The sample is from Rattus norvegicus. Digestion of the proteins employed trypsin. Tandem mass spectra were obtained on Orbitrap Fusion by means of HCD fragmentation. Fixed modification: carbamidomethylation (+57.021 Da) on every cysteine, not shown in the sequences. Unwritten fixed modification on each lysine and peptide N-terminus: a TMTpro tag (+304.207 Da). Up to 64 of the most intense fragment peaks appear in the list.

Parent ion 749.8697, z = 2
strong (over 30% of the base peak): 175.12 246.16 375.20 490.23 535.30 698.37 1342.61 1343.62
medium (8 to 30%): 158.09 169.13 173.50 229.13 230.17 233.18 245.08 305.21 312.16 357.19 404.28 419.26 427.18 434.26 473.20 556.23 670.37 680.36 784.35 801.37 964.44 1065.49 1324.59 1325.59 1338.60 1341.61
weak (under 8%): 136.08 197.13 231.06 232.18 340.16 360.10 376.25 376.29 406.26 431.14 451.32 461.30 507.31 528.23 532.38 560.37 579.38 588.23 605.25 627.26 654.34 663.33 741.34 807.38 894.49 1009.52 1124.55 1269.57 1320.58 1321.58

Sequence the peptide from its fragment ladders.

The precursor at m/z 749.8697, charge 2+, has a neutral mass of 1497.725 Da.

y series (read from the C-terminus; start 19.018, water plus a proton):
y1 175.12: +156.10 = R
y2 246.16: +71.04 = A
y3 375.20: +129.04 = E
y4 490.23: +115.03 = D
y5 605.25: +115.02 = D
y7 801.37: +196.12 = a gap (could be P + V, in either order)
y8 964.44: +163.07 = Y
y9 1065.49: +101.05 = T
From: last y ion; to: whole peptide (MH+); difference: 433.24 = E with the terminal +304.21

b ladder as read from the N-terminus, with a proton (1.007) as the base:
b1 434.26: +433.25 = E with the terminal +304.21
b2 535.30: +101.04 = T
b3 698.37: +163.07 = Y
b5 894.49: +196.12 = a gap (could be P + V, in either order)
b6 1009.52: +115.03 = D
b7 1124.55: +115.03 = D
What is left from the last b ion to MH+ less water: 356.17 = an unread stretch

Reading, N- to C-terminus: ETY[196.12 Da]DDEAR (unresolved stretches are given as masses).

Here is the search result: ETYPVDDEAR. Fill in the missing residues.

The gap of 196.12 is PV, calculated 196.121.
The peptide's calculated mass is 1497.727 Da.

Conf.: high, 99%
Identified fragments: y4 (490.23), y2 (246.16), y3 (375.20), y1 (175.12), b3 (698.37), b2 (535.30), b1 (434.26), y7 (801.37), internal PVDD (427.18), y9 (1065.49), y1-NH3 (158.09), cleaved tag (305.21), y2-NH3 (229.13), a3 (670.37), internal PVD (312.16), y7-NH3 (784.35), internal PV-CO (169.13), y3-H2O (357.19), internal PVDDE (556.23), y8 (964.44), y4-NH3 (473.20), b3-H2O (680.36), internal DE (245.08), a1 (406.26), internal DDE (360.10), y5-NH3 (588.23), y5 (605.25), imm. Y (136.08), internal PVDDEA (627.26), internal PV (197.13), a2 (507.31), b7 (1124.55), b6 (1009.52), b5 (894.49), internal DD (231.06), internal DDEA (431.14)